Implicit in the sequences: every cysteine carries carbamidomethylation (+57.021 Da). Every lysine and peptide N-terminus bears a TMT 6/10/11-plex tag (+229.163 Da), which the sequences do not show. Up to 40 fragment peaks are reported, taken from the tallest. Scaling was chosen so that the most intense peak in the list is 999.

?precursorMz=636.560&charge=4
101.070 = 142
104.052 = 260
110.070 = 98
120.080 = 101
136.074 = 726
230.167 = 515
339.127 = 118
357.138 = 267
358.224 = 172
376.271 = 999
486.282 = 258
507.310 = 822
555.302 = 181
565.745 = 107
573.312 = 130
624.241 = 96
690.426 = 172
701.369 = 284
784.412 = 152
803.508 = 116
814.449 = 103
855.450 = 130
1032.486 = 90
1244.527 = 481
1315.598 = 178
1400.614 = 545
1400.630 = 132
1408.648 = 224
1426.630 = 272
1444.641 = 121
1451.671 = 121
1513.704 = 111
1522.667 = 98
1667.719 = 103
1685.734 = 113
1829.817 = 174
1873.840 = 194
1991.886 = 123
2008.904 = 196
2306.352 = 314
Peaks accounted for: 376.271 = y1 +K; 507.310 = y2 +M; 784.412 = y4 +NY; 855.450 = y5 +A; 358.224 = b1 +Q; 486.282 = b2 +Q; 573.312 = b3 +S; 701.369 = b4 +Q; 814.449 = b5 +L; 1244.527 = b8 +YD(+37.95)N; 1444.641 = b10 +VT; 1873.840 = b14; 555.302 = b3-H2O; 1426.630 = b10-H2O; 101.070 = immonium Q; 104.052 = immonium M; 136.074 = immonium Y; 230.167 = whole tag
Candidates:
- QQSQLYDNVTIMANYMK + a calcium ion in place of two protons (+37.947 Da) (site open) (90%)
Observed mass: 2542.211 Da

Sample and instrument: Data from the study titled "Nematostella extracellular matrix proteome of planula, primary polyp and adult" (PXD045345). Biological source: Nematostella vectensis. Cleaved with trypsin. MS instrument: Q Exactive.